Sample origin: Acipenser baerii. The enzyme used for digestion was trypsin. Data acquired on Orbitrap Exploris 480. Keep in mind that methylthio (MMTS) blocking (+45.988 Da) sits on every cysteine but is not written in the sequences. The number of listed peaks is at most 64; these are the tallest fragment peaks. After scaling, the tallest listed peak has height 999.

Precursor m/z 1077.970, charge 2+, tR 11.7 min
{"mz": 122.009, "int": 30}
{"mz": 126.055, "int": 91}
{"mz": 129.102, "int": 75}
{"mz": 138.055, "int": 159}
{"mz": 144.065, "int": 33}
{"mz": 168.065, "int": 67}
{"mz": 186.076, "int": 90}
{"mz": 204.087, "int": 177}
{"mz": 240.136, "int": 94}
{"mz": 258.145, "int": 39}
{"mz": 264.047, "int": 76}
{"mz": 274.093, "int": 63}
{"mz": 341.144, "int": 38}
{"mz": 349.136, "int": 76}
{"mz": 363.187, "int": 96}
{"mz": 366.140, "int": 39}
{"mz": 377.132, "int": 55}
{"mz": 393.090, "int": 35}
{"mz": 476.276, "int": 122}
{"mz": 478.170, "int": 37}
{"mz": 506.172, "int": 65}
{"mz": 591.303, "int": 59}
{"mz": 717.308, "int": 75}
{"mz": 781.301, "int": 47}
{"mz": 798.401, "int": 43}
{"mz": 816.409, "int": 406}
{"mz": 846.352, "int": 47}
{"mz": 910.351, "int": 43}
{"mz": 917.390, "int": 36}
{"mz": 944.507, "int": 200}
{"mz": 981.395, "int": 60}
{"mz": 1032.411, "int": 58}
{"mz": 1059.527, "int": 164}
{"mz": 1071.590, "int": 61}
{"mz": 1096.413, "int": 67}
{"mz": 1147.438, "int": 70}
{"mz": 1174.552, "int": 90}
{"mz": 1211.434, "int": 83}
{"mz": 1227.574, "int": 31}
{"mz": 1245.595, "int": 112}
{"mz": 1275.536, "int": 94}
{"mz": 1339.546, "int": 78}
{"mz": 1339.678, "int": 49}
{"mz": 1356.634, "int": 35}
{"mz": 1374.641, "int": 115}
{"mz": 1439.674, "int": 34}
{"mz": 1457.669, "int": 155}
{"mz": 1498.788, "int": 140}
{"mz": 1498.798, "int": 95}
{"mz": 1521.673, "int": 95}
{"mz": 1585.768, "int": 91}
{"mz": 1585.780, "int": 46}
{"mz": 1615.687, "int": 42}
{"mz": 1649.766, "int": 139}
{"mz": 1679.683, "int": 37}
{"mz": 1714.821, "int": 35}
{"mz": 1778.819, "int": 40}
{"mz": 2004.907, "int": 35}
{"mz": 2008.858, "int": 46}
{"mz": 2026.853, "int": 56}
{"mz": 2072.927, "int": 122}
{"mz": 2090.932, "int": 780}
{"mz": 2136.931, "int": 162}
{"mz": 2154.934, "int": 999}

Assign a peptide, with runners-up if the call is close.
1) GGCIEKM[Oxidation]EADDKPQDLSEK - near certain

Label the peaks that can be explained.
129.102,y1-H2O
258.145,y2-H2O
264.047,b3
341.144,internal-PQD
349.136,a4
363.187,y3
377.132,b4
476.276,y4
506.172,b5
591.303,y5
717.308,b7-CH4SO
781.301,b7
798.401,y7-H2O
816.409,y7
846.352,b8-CH4SO
910.351,b8
917.390,b9-CH4SO
944.507,y8
981.395,b9
1032.411,b10-CH4SO
1059.527,y9
1096.413,b10
1147.438,b11-CH4SO
1174.552,y10
1211.434,b11
1227.574,y11-H2O
1245.595,y11
1275.536,b12-CH4SO
1339.546,b12
1356.634,y12-H2O
1374.641,y12
1457.669,y13-CH4SO
1521.673,y13
1585.768,y14-CH4SO
1649.766,y14
1679.683,b15
1714.821,y15-CH4SO
1778.819,y15
2008.858,b18
2154.934,parent

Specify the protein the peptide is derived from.
Serum albumin 2-like (alb2, A0AAD8GJV6, Acipenser oxyrinchus), residues 314 to 332.